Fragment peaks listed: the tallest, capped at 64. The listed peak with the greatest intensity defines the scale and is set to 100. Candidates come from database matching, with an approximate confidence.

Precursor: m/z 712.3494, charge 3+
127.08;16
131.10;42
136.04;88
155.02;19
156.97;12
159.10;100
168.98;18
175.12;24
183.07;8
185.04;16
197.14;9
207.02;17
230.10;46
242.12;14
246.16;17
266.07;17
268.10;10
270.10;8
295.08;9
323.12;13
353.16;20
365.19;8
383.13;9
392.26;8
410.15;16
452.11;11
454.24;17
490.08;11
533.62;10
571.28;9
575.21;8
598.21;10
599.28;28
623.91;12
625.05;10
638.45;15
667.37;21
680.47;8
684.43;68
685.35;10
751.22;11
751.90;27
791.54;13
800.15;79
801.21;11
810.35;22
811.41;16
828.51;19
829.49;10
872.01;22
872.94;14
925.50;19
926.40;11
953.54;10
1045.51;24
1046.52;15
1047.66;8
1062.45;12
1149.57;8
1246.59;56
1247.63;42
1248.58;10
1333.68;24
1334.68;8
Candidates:
- SAAYSGPPASPSHDTAALAHAR: very high
PTMs: none
Chemical formula: C91H139N29O31
Calculated mass: 2134.0192 Da
Error: +3.4 ppm
Backbone bonds with an ion: 16 of 21
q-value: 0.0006
Protein match: Serine/threonine-protein kinase MARK1 (Mark1, O08678)
Residues: 624-645
Measured neutral mass: 2134.026 Da
Explained peaks: 131.10 is a_2, 136.04 is immonium Y, 159.10 is b_2, 175.12 is y_1, 230.10 is b_3, 246.16 is y_2, 383.13 is y_3, 454.24 is y_4, 533.62 is y_16³⁺, 575.21 is y_11²⁺, 623.91 is y_12²⁺, 638.45 is y_6, 667.37 is y_13²⁺, 800.15 is y_16²⁺, 810.35 is y_8, 828.51 is y_17²⁺, 872.01 is y_18²⁺, 925.50 is y_9, 926.40 is y_9 iso1, 953.54 is y_19²⁺, 1062.45 is y_10, 1149.57 is y_11, 1246.59 is y_12, 1247.63 is y_12 iso1, 1333.68 is y_13, 1334.68 is y_13 iso1

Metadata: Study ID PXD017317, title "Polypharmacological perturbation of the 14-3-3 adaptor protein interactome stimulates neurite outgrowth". Biological source: Rattus norvegicus. For digestion, trypsin was used. The mass spectrometer used for acquisition was Orbitrap Fusion. Fragments were measured at unit resolution, so match them within 0.5 m/z.